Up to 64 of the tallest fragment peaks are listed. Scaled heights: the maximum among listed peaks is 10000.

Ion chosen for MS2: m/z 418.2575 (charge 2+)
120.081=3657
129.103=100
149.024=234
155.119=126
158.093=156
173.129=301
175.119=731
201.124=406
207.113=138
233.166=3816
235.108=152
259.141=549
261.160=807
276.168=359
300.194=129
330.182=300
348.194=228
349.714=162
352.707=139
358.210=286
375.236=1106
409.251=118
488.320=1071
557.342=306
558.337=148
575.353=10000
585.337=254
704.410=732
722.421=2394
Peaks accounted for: y1 +R = 175.12 | y2 +T = 276.17 | y3 +V = 375.24 | y4 +L = 488.32 | y5 +S = 575.35 | y6 +F = 722.42 | b2 +LF = 261.16 | b3 +S = 348.19 | y1-NH3 = 158.09 | y2-NH3 = 259.14 | y3-NH3 = 358.21 | y5-H2O = 557.34 | y6-H2O = 704.41 | y6-H2O^2 = 352.71 | b3-H2O = 330.18 | a2 = 233.17 | parent-H2O^2 = 409.25 | int SL-CO = 173.13 | int SL = 201.12 | int FS-CO = 207.11 | int FS = 235.11 | int SLV = 300.19 | imm(F) = 120.08
Possible peptides:
* LFSLVTR: very strong, 99%
Modifications: none
Molecular formula: C39H66N10O10
Monoisotopic mass: 834.4963 Da
Matched intensity: 96%
Source protein: Probable ATP-dependent RNA helicase DDX28 (DDX28, Q9NUL7)
Residues: 9-15
Taxon: Homo sapiens
Order taken from the database: none

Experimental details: The material is from Homo sapiens. The enzyme used for digestion was trypsin. Fragmentation was carried out by HCD.